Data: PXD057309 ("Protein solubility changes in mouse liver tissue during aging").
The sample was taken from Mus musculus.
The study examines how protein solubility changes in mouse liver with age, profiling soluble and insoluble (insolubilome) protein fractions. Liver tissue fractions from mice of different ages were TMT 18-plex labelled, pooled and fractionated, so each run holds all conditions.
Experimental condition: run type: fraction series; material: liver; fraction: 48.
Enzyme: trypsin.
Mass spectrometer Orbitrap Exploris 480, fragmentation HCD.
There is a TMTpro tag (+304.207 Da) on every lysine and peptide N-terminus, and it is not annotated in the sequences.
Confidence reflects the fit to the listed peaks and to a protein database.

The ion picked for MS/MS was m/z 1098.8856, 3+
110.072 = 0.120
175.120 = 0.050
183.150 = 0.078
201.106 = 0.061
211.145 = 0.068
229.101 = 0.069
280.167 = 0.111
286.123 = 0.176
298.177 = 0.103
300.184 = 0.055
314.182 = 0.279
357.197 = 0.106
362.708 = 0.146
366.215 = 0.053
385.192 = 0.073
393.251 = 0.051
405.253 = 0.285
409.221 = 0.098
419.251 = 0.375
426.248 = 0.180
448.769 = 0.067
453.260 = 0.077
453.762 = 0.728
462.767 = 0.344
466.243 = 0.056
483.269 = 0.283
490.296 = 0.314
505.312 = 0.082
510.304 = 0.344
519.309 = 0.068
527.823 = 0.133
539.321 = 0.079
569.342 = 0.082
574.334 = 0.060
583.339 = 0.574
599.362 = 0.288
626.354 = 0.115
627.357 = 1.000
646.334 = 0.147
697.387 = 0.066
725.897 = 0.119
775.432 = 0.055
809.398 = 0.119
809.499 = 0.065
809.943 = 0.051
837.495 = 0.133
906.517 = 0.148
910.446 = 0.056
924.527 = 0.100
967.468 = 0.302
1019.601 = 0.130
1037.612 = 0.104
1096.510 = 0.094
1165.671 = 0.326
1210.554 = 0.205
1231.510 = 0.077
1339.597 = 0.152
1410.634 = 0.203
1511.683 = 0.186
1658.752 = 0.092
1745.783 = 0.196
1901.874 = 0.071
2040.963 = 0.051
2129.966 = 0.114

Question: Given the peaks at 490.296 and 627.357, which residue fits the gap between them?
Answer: Subtraction gives 137.061, which matches the residue mass of histidine (H) (137.059).

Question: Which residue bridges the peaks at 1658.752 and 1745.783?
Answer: They sit 87.031 apart, and that matches serine (S) (residue mass 87.032).

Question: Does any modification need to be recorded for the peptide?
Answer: No, there is none to report.

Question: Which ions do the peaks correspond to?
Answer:
627.357,b3
453.762,b6-H2O^2
583.339,b8^2
419.251,b5^2
462.767,b6^2
510.304,b7-H2O^2
1165.671,b8
490.296,b2
967.468,y9
599.362,a3
483.269,y5
314.182,b3^2
1210.554,y11
1410.634,y13
1745.783,y16
1511.683,y14
426.248,y4
286.123,int. PMG
1339.597,y12
906.517,b6-H2O
646.334,y6
362.708,b4^2
837.495,b5
1019.601,b7-H2O
110.072,imm. H
809.398,y7
725.897,b11^2
2129.966,y20
280.167,int. PLS-H2O
1037.612,b7
298.177,int. PLS
924.527,b6
409.221,y4-NH3
1096.510,y10
1658.752,y15
539.321,int. PLSIQ
183.150,int. PL-CO
385.192,int. PMGV
1901.874,y18
229.101,int. PM
519.309,b7^2
211.145,int. PL
697.387,b10^2
809.499,a5
201.106,int. PM-CO
574.334,b8-H2O^2
466.243,y5-NH3
910.446,y8
775.432,b12^2
809.943,b13-H2O^2
175.120,y1

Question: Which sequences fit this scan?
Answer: GQHPLSIQPMGVSFTAENEGTYYGPPGR [near certain, 99%]

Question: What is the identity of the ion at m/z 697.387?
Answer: Ion b10^2 is the peak at m/z 697.387: the first 10 residues (GQHPLSIQPM), charge 2+.